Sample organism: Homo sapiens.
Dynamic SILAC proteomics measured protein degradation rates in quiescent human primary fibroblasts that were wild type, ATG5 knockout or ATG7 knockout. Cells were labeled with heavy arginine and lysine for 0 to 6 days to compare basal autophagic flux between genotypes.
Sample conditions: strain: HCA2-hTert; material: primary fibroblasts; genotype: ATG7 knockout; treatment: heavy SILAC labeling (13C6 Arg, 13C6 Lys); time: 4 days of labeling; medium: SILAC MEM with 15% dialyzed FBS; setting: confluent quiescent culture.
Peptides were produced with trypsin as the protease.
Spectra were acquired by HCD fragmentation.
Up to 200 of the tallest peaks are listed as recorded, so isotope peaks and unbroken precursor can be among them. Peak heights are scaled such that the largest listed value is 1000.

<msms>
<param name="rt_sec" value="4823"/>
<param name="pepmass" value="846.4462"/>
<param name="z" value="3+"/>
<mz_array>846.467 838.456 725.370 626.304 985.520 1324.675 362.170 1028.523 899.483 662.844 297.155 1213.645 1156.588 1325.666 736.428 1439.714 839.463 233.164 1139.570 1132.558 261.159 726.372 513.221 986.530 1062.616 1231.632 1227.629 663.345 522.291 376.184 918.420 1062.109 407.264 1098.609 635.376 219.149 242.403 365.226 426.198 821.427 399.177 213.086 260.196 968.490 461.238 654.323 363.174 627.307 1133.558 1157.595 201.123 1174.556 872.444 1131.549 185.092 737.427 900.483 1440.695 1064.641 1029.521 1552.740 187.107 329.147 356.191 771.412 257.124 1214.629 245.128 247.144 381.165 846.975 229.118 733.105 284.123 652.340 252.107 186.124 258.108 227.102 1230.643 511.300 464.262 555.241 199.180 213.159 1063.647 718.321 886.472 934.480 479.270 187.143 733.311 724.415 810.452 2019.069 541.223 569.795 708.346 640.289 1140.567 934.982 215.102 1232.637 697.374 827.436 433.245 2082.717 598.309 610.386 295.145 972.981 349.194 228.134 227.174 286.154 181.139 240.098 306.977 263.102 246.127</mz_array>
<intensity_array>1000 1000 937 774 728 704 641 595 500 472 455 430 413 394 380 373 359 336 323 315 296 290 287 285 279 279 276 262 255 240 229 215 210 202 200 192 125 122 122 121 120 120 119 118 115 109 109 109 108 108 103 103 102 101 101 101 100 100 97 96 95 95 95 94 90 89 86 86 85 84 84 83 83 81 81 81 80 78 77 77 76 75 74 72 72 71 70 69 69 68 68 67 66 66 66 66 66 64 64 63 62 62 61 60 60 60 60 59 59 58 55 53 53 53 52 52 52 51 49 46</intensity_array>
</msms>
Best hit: NFHNLVLFIDPAQEYTLDFIK 0.99
Modifications: none
Chemical formula: C121H177N27O33
Calculated mass: 2536.3002 Da
Precursor mass error: +6.5 ppm
Explained intensity: 65%
Backbone bonds with an ion: 17 of 20
Protein match: UDP-glucose:glycoprotein glucosyltransferase 2 (UGGT2, Q9NYU1)
Taxon: Homo sapiens
Neutral mass: 2536.317 Da
Order not fixed by the main ion series: N1-H3, I20-K21
Ion assignments:
  838.456 b7+
  725.370 b6+
  626.304 b5+
  985.520 b8+
  1324.675 y11+
  1028.523 y8+
  899.483 y7+
  662.844 y11++
  297.155 internal PAQ
  1213.645 b10+
  1156.588 y9+
  736.428 y6+
  1439.714 y12+
  839.463 b7+ 13C
  233.164 internal LF-CO
  1139.570 b19++
  261.159 internal LF
  726.372 b6+ 13C
  513.221 b4+
  986.530 b8+ 13C
  1227.629 y10+
  663.345 y11++ 13C
  522.291 y4+
  376.184 internal FID
  407.264 y3+
  1098.609 b9+
  635.376 y5+
  426.198 internal PAQE
  821.427 b7-NH3+
  399.177 b3+
  213.086 internal DP
  260.196 y2+
  968.490 b8-NH3+
  654.323 y11-NH3++
  627.307 b5+ 13C
  1157.595 y9+ 13C
  201.123 internal ID-CO
  185.092 internal DP-CO
  737.427 y6+ 13C
  900.483 y7+ 13C
  1029.521 y8+ 13C
  329.147 internal AQE
  381.165 b3-H2O+
  229.118 internal ID
  284.123 internal DPA
  252.107 internal HN
  258.108 internal QE
  464.262 internal HNLV
  213.159 internal LV
  569.795 y9-H2O++
  708.346 b6-NH3+
  697.374 a6+
  598.309 b10-H2O++
  228.134 internal NL
  240.098 internal QE-H2O
  263.102 internal DF